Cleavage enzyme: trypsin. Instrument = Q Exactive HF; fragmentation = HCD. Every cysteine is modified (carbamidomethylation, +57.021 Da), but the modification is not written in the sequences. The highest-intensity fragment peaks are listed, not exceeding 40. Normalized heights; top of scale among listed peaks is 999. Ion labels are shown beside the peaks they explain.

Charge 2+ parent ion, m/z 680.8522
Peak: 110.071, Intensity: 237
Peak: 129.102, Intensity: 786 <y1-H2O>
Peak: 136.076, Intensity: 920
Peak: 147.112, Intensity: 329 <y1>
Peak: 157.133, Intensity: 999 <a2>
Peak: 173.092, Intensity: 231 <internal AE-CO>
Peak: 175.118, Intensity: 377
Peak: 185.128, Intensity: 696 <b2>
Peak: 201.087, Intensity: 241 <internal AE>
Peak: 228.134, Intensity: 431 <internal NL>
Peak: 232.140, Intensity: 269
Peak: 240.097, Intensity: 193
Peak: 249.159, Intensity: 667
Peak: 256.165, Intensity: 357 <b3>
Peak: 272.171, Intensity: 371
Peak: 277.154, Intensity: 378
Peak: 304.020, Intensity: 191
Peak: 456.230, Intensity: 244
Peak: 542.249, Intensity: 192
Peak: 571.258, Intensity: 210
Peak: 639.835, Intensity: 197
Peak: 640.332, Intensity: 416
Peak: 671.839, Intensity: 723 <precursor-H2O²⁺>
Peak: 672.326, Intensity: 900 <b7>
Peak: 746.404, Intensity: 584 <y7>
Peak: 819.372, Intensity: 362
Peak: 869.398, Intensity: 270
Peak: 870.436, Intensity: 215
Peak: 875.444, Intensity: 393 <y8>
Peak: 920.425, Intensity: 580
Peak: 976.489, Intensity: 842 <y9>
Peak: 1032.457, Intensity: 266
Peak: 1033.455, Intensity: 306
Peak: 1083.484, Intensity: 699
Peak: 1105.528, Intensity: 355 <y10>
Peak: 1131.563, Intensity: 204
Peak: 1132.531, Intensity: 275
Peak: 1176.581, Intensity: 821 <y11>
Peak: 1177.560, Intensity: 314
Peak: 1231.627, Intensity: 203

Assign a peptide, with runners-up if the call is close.
#1 AIAETEGVNLSEK (very high)

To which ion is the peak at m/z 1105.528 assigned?
The annotation at m/z 1105.528 is y10, which stands for the last 10 residues (ETEGVNLSEK), charge 1+.

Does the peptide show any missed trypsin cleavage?
Missed cleavages: none.

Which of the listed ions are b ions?
b2, b3 and b7.

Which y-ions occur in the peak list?
y1, y7, y8, y9, y10 and y11.